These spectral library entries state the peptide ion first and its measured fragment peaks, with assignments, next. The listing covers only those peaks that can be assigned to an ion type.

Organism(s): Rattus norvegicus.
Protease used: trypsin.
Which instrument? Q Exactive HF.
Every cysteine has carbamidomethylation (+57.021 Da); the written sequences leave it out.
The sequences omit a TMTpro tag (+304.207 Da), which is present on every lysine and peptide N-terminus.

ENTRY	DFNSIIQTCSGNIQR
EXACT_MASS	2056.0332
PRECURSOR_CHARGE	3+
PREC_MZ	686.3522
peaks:
> 120.081 [0.074] Imm-F
> 175.119 [0.147] y1
> 212.103 [0.032] internal-QT-H2O
> 230.114 [0.028] internal-QT
> 242.150 [0.064] internal-IQ
> 259.104 [0.021] internal-SGN
> 262.086 [0.020] internal-TC
> 286.151 [0.056] y2-NH3
> 303.178 [0.071] y2
> 305.215 [0.026] cleaved tag
> 416.262 [0.042] y3
> 420.241 [0.215] b1
> 513.277 [0.027] y4-NH3
> 530.305 [0.042] y4
> 539.315 [0.024] a2
> 567.310 [0.194] b2
> 587.326 [0.160] y5
> 653.358 [0.031] a3
> 657.331 [0.021] y6-NH3
> 674.358 [0.302] y6
> 681.353 [0.458] b3
> 740.390 [0.203] a4
> 750.374 [0.667] b4-H2O
> 768.385 [1.000] b4
> 817.363 [0.026] y7-NH3
> 834.388 [0.380] y7
> 853.474 [0.157] a5
> 863.457 [0.207] b5-H2O
> 881.469 [0.392] b5
> 917.426 [0.021] y8-H2O
> 918.412 [0.034] y8-NH3
> 935.436 [0.578] y8
> 994.553 [0.126] b6
> 1045.484 [0.144] y9-H2O
> 1046.471 [0.183] y9-NH3
> 1063.495 [0.439] y9
> 1122.611 [0.020] b7
> 1158.564 [0.075] y10-H2O
> 1176.579 [0.258] y10
END
How sure: confident

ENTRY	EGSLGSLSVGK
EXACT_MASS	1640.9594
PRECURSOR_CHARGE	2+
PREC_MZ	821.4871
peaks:
> 305.214 [0.039] cleaved tag
> 406.262 [0.015] a1
> 434.257 [0.068] b1
> 451.320 [0.067] y1
> 491.278 [0.020] b2
> 508.341 [0.139] y2
> 550.316 [0.013] a3
> 578.311 [0.055] b3
> 607.410 [0.046] y3
> 663.400 [0.025] a4
> 673.384 [0.011] b4-H2O
> 691.395 [0.056] b4
> 694.442 [0.097] y4
> 748.416 [0.044] b5
> 807.455 [0.015] a6
> 807.526 [0.038] y5
> 817.438 [0.019] b6-H2O
> 835.448 [0.073] b6
> 894.558 [0.031] y6
> 920.538 [0.021] a7
> 930.522 [0.027] b7-H2O
> 948.533 [0.071] b7
> 951.580 [0.084] y7
> 1007.569 [0.013] a8
> 1017.555 [0.036] b8-H2O
> 1035.565 [0.099] b8
> 1064.664 [0.026] y8
> 1106.639 [0.015] a9
> 1116.622 [0.058] b9-H2O
> 1134.633 [0.052] b9
> 1151.697 [0.018] y9
> 1191.654 [0.030] b10
> 1641.968 [1.000] parent
END
How sure: confident

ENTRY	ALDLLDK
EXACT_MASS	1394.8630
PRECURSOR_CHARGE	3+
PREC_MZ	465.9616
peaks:
> 201.123 [0.021] internal-LD-CO
> 229.118 [0.022] internal-LD
> 305.214 [0.045] cleaved tag
> 348.256 [0.019] a1
> 376.251 [0.116] b1
> 451.320 [0.218] y1
> 489.335 [0.082] b2
> 548.337 [0.017] y2-H2O
> 566.346 [0.519] y2
> 604.362 [1.000] b3
> 679.431 [0.081] y3
> 689.452 [0.062] a4
> 717.446 [0.359] b4
END
How sure: fairly confident
Other contenders: ALDLIDK | doubtful

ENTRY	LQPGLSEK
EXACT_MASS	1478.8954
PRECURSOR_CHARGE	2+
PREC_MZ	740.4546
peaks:
> 305.215 [0.279] cleaved tag
> 390.304 [0.141] a1
> 418.299 [0.461] b1
> 451.320 [0.251] y1
> 518.362 [0.090] a2
> 546.357 [0.600] b2
> 580.362 [0.082] y2
> 667.395 [0.186] y3
> 700.432 [0.050] b4
> 780.480 [0.047] y4
> 785.521 [0.040] a5
> 813.516 [0.092] b5
> 837.500 [0.095] y5
> 900.549 [0.048] b6
> 916.542 [0.041] y6-H2O
> 934.553 [0.985] y6
> 1029.591 [0.061] b7
> 1044.601 [0.102] y7-H2O
> 1045.587 [0.190] y7-NH3
> 1062.612 [0.093] y7
> 1479.903 [1.000] parent
END
How sure: confident

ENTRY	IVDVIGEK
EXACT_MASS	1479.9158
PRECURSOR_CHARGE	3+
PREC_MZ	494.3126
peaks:
> 159.076 [0.038] internal-GE-CO
> 171.113 [0.017] internal-IG
> 187.071 [0.024] internal-GE
> 215.103 [0.018] internal-VD
> 305.214 [0.046] cleaved tag
> 390.304 [0.034] a1
> 418.298 [0.144] b1
> 451.320 [0.235] y1
> 517.367 [0.066] b2
> 562.352 [0.051] y2-H2O
> 580.362 [0.093] y2
> 619.374 [0.030] y3-H2O
> 632.394 [1.000] b3
> 637.384 [0.512] y3
> 703.467 [0.069] a4
> 731.462 [0.496] b4
> 750.468 [0.045] y4
> 844.546 [0.017] b5
> 901.569 [0.011] b6
END
How sure: confident